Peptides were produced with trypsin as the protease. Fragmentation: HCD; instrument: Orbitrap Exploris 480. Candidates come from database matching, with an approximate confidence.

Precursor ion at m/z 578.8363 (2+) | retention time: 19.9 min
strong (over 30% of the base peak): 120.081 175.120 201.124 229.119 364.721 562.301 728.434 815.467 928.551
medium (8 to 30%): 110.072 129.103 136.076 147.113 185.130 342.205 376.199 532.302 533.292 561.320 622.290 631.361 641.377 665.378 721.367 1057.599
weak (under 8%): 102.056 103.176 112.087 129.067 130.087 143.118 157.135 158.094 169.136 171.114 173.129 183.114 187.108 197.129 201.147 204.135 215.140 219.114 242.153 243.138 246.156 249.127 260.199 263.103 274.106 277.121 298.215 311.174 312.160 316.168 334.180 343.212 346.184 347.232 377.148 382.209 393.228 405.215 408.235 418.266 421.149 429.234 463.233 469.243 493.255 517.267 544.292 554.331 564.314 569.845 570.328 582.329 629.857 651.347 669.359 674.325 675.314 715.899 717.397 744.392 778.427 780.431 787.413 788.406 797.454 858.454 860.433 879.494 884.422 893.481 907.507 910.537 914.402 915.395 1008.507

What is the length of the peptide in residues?
Peptide length = 11 residues.

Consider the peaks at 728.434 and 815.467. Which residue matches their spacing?
Taking the difference yields 87.033, in agreement with serine (S), residue mass 87.032.

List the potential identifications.
VELSPVNASLK
Estimated confidence: very strong

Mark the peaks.
229.119 = b(2), 728.434 = y(7), 928.551 = y(9), 201.124 = a(2), 815.467 = y(8), 364.721 = y(7)^2+, 129.103 = y(1)-H2O, 147.113 = y(1), 1057.599 = y(10), 342.205 = b(3), 102.056 = immonium E, 215.140 = internal-EL-CO, 347.232 = y(3), 429.234 = b(4), 311.174 = internal-PVN, 469.243 = internal-PVNAS, 260.199 = y(2), 130.087 = y(1)-NH3, 418.266 = y(4), 582.329 = internal-PVNASL, 197.129 = internal-PV, 910.537 = y(9)-H2O, 169.136 = internal-PV-CO, 570.328 = prec-NH3^2+, 797.454 = y(8)-H2O, 243.138 = internal-EL, 382.209 = internal-PVNA, 408.235 = y(8)^2+
Apparently also in the isolation window: GDTYVEFGGGR/2 at m/z 579.27, with 175.120 = y(1), 274.106 = b(3), 346.184 = y(4), 493.255 = y(5), 721.367 = y(7)